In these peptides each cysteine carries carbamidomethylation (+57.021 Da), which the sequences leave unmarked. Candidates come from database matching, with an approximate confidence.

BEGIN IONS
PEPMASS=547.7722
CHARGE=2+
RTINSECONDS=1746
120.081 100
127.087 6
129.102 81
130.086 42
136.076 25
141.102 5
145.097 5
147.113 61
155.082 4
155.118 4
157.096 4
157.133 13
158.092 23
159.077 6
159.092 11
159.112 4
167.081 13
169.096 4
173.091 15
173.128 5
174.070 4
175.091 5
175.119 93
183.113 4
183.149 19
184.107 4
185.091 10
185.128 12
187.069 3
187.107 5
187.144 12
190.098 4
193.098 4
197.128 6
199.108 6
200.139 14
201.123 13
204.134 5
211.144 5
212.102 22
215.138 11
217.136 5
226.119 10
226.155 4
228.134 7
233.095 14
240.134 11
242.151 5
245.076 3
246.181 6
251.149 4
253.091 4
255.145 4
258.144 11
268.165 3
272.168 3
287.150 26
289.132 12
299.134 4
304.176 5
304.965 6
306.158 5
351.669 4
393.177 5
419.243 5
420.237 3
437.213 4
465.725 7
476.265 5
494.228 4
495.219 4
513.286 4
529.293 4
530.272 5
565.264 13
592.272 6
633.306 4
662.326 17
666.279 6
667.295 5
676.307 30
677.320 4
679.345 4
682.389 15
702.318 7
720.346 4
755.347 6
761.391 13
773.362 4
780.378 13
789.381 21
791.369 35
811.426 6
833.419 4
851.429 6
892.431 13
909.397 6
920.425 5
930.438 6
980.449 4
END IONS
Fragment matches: {"120.08": "immonium F", "158.09": "y1-NH3", "175.12": "y1", "287.15": "b2-NH3", "289.13": "y2-NH3", "304.18": "b2", "306.16": "y2", "419.24": "y3", "465.73": "y7-NH3++", "529.29": "y4-H2O", "530.27": "y4-NH3", "662.33": "y5", "676.31": "b5", "761.39": "a6", "773.36": "y6-H2O", "789.38": "b6", "791.37": "y6", "892.43": "a7", "920.43": "b7", "930.44": "y7-NH3"}
Peptide: FREDQIMR (confidence 0.99)
Mods: none
Elemental formula: C46H75N15O14S
Monoisotopic mass: 1093.5339 Da
Bonds covered: 5 of 7
Species: Mus musculus
Order taken from the database: F1-R2, D4-Q5

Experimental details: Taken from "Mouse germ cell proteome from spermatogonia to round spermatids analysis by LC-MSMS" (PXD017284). The biological material was derived from Mus musculus. Sample details: material: male germ cells; time: round spermatids; fraction: fraction 1. Enzyme: trypsin. Which instrument and fragmentation? Q Exactive HF and HCD.